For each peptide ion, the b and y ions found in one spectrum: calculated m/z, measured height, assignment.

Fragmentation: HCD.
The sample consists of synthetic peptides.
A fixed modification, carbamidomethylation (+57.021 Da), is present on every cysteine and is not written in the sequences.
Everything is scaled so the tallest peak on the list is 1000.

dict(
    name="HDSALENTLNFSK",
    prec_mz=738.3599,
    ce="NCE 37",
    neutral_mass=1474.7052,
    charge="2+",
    mzs=np.array([147.11,234.14,253.09,340.13,381.21,411.16,495.26,524.25,608.34,653.29,767.33,868.38,952.47,981.46,1065.56,1338.65]),
    intensities=np.array([309,430,1000,101,174,245,231,220,55,280,226,258,77,72,59,64]),
    ann=["y1","y2","b2","b3","y3","b4","y4","b5","y5","b6","b7","b8","y8","b9","y9","y12"]
)

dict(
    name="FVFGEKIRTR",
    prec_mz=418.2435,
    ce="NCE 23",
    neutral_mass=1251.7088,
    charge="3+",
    mzs=np.array([175.12,247.14,337.23,394.21,401.75,430.26,503.79,553.33]),
    intensities=np.array([2,79,8,3,4,80,1000,119]),
    ann=["y1","b2","y5++","b3","y6++","y7++","y8++","y9++"]
)

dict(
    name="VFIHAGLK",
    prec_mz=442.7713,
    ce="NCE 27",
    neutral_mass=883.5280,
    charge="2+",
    mzs=np.array([147.11,247.14,260.20,263.16,317.22,319.70,360.23,388.26,393.24,497.29,525.31,568.32,625.35,638.40,738.43,785.47]),
    intensities=np.array([102,398,13,70,75,215,18,229,439,29,515,25,63,1000,49,492]),
    ann=["y1","b2","y2","y5++","y3","y6++","b3","y4","y7++","b4","y5","b5","b6","y6","b7","y7"]
)

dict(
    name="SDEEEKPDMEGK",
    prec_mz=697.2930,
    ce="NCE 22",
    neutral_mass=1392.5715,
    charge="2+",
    mzs=np.array([204.13,332.11,333.18,464.22,531.74,590.19,596.26,676.30,804.39,930.37,933.43,1190.45,1247.47]),
    intensities=np.array([640,191,179,375,283,499,853,1000,292,248,300,502,187]),
    ann=["y2","b3","y3","y4","y9++","b5","y10++","y6","y7","b8","y8","b10","b11"]
)

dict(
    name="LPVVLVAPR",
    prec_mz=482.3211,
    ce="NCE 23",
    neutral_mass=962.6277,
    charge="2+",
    mzs=np.array([175.12,211.14,310.21,343.21,409.28,425.78,442.28,522.36,555.36,654.43,753.50]),
    intensities=np.array([61,326,229,181,267,1000,265,93,361,280,274]),
    ann=["y1","b2","b3","y3","b4","y8++","y4","b5","y5","y6","y7"]
)

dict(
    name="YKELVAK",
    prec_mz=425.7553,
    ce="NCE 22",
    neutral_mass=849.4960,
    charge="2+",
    mzs=np.array([147.11,218.15,292.17,317.22,344.22,421.21,430.30,534.29,559.34,633.36,687.44,704.40]),
    intensities=np.array([191,185,249,64,211,75,135,42,1000,112,227,144]),
    ann=["y1","y2","b2","y3","y6++","b3","y4","b4","y5","b5","y6","b6"]
)

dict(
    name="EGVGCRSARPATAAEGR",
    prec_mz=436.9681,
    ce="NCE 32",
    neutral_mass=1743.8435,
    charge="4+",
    mzs=np.array([175.12,187.07,216.61,232.14,252.13,310.17,361.18,386.70,414.89,432.22,468.24,487.24,487.24,500.27,503.26,520.27,539.27,543.79,604.30,657.32,675.34,692.84,772.39]),
    intensities=np.array([65,18,20,251,11,11,244,9,28,224,115,1000,1000,16,93,153,184,55,149,10,13,20,34]),
    ann=["y1","b2","y4++","y2","y5++","y9+++","y3","y8++","y12+++","y4","y13+++","b9++","y14+++","y10++","y5","y15+++","y16+++","y11++","y6","b13++","y7","b14++","y8"]
)

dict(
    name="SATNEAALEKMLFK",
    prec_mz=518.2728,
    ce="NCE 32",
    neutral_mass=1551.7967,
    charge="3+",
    mzs=np.array([147.11,159.08,204.14,260.12,294.18,398.23,407.27,454.77,490.29,525.80,538.31,590.33,647.35,666.40,697.87,733.39,795.44,908.53,979.56,1050.60,1179.64]),
    intensities=np.array([399,617,51,66,198,43,73,102,155,302,115,283,450,149,1000,97,183,179,140,139,54]),
    ann=["y1","b2","y3++","b3","y2","y6++","y3","y7++","y8++","y9++","y4","y10++","y11++","y5","y12++","y13++","y6","y7","y8","y9","y10"]
)